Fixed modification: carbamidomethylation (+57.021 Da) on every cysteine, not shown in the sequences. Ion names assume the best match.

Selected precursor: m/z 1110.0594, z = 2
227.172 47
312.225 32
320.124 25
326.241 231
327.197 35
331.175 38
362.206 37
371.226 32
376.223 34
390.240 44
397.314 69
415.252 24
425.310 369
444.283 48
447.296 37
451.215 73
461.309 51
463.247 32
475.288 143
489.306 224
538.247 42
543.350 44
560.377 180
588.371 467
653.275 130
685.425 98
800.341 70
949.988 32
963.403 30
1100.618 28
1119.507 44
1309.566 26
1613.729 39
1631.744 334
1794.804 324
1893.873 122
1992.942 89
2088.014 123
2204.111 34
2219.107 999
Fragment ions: 451.215: y4+; 538.247: y5+ +S; 653.275: y6+ +D; 800.341: y7+ +F; 963.403: y8+ +Y; 1119.507: y9+ +R; 1631.744: y13+; 1794.804: y14+ +Y; 1893.873: y15+ +V; 1992.942: y16+ +V; 227.172: b2+ +LL; 326.241: b3+ +V; 425.310: b4+ +V; 588.371: b5+ +Y; 685.425: b6+ +P; 1100.618: b9+ +WTQ; 2088.014: b17+; 1613.729: y13-H2O+; 397.314: a4+; 560.377: a5+; 2219.107: prec+; 312.225: LVV internal; 320.124: FGD internal; 362.206: VVY internal; 475.288: LVVY internal
Peptide candidates: {"LLVVYPWTQRYFDSFGDL": "confident"}
Formula: C108H151N23O28; Error: -2.5 ppm; Bonds covered: 12 of 17; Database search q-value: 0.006; Observed mass: 2218.104 Da; Stretches of unproven order: W7-Q9, F15-D17

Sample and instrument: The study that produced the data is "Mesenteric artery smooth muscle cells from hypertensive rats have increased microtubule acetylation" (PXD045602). The material is from Rattus norvegicus. Conditions of this sample: material: mesenteric artery; extract: anti-acetylated tubulin immunoprecipitation, trypsin and Glu-C digest. The digest was prepared with trypsin. Measured on timsTOF Pro. Multiply charged fragments may be listed at their singly charged m/z, since the data were charge-deconvoluted.